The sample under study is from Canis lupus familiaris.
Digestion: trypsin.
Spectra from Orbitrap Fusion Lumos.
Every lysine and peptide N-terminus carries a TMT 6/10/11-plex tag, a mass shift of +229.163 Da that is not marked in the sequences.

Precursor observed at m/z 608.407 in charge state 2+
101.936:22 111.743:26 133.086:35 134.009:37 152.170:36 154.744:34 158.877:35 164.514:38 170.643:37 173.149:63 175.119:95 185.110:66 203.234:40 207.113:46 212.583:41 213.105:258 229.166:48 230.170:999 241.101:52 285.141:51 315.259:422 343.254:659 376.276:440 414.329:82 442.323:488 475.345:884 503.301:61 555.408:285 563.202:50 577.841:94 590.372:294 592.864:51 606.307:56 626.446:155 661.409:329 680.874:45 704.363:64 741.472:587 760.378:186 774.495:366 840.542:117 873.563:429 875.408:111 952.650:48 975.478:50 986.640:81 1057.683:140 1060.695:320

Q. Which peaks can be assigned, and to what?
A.
y(1) +K	376.276
y(2) +V	475.345
y(3) +D	590.372
y(4) +A	661.409
y(5) +L	774.495
y(6) +V	873.563
b(1) +I	343.254
b(2) +V	442.323
b(3) +L	555.408
b(4) +A	626.446
b(5) +D	741.472
b(6) +V	840.542
a(1)	315.259
a(2)	414.329
tag ion	230.170

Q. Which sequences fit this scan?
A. IVLADVK
Certainty: confident

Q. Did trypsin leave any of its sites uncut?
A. No missed sites.

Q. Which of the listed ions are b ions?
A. b1, b2, b3, b4, b5 and b6.

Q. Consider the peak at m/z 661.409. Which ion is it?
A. m/z 661.409 is labelled y(4), which refers to the last 4 residues (ADVK), charge 1+.

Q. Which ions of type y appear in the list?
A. y1, y2, y3, y4, y5 and y6.